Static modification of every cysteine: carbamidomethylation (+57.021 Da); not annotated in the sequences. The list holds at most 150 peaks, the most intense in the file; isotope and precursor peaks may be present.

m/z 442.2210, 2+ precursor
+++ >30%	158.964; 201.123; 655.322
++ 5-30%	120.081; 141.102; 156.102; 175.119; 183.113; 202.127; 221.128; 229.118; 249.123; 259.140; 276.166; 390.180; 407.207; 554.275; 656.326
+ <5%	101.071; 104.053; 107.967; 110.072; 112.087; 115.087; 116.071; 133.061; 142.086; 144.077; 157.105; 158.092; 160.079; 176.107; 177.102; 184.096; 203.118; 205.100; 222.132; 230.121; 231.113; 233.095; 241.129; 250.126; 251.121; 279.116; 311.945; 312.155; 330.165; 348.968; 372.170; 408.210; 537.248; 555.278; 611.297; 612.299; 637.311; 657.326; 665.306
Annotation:
y(1) +R: 175.119
y(2) +T: 276.166
y(3) +M: 407.207
y(4) +F: 554.275
y(5) +T: 655.322
b(2) +DI: 229.118
b(3) +T: 330.165
y(1)-NH3: 158.092
y(2)-NH3: 259.140
y(3)-NH3: 390.180
y(4)-NH3: 537.248
y(5)-H2O: 637.311
b(3)-H2O: 312.155
a(2): 201.123
internal MT-CO: 205.100
internal TF-CO: 221.128
internal TF-H2O: 231.113
internal MT: 233.095
internal TF: 249.123
internal FM-CO: 251.121
internal FM: 279.116
imm M: 104.053
imm R-NH3: 112.087
imm F: 120.081
a(2) iso1: 202.127
internal TF-CO iso1: 222.132
b(2) iso1: 230.121
internal TF iso1: 250.126
y(3) iso1: 408.210
y(4) iso1: 555.278
y(5) iso1: 656.326
y(5) iso2: 657.326
Candidate peptides:
1. DITFMTR	confident
Formula: C38H62N10O12S
Monoisotopic mass: 882.4269 Da
Intensity explained: 71%
Bonds covered: 5 of 6
Neutral mass: 882.427 Da

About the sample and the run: The sample derives from Rattus norvegicus. Sample details: method: nanoLC-MS/MS, data-dependent acquisition, label-free. Proteins were proteolysed with trypsin.